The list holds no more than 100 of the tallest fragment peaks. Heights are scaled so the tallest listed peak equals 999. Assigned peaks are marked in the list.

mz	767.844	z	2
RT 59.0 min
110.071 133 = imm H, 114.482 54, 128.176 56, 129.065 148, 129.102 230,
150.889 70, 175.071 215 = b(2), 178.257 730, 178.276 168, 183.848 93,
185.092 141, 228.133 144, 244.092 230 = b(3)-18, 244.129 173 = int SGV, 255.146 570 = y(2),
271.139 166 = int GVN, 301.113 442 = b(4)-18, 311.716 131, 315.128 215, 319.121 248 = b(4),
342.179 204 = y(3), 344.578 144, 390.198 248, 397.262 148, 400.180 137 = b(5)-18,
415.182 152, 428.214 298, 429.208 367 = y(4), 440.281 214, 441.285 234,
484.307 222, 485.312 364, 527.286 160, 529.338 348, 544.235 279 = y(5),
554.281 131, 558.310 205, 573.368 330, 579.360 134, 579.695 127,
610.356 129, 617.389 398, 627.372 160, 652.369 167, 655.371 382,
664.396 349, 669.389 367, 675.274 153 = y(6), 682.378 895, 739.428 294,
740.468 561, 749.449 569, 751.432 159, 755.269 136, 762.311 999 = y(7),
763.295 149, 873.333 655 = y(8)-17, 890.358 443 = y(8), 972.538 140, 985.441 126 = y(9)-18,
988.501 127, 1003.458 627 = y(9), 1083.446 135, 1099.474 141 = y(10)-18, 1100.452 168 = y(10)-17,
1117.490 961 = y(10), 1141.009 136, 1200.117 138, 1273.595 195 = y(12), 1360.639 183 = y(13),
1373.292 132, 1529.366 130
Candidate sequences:
- SSSGVNLQSMDSSHV (99%)
Modified residues: none | Cleavages seen: 12 of 14 | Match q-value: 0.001 | Protein match: Proliferating cell nuclear antigen (PCNA, P12004) | Residues: 31-45 | Precursor neutral mass: 1533.673 Da

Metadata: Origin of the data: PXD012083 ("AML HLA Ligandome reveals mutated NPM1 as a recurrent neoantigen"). The sample derives from Homo sapiens. The sample: clinical group: acute myeloid leukemia; extract: HLA-bound peptides (immunoprecipitation). Digestion protocol: none (no protease). Fragmented by HCD.